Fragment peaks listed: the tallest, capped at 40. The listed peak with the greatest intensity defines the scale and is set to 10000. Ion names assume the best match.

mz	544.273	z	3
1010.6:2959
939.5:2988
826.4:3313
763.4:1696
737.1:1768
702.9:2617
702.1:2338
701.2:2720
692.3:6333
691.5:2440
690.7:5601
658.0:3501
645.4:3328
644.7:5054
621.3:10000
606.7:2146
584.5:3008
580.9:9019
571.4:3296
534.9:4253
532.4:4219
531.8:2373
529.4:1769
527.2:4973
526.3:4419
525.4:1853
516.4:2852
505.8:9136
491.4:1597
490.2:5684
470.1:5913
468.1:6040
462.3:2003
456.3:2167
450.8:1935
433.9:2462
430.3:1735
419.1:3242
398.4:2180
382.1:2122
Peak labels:
419.1,y3
470.1,b9++
490.2,y4
491.4,y4 M+1
505.8,b10++
571.4,b11++
606.7,b12++
621.3,y5
692.3,y6
702.9,y13++
826.4,b8
939.5,b9
1010.6,b10
Likeliest peptide: ILGTTPENIAMAEDR (very likely)
Mods: none
Monoisotopic mass: 1629.8032 Da
Explained intensity: 40%
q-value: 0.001
Order not fixed by the main ion series: G3-N8, E13-R15

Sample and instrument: Sample details: run type: fraction series; organism: Methanosaeta and Candidatus Velamenicoccus archaeovorus (enrichment culture); material: cells; medium: methanogenic medium with limonene as carbon source; extract: 10 000 S pellet (10kS cells); fraction: gel slice 01. The proteins had been digested by trypsin. The instrument was LTQ Orbitrap Velos, and the fragmentation method was CID. Fragment m/z values are accurate only to about 0.5.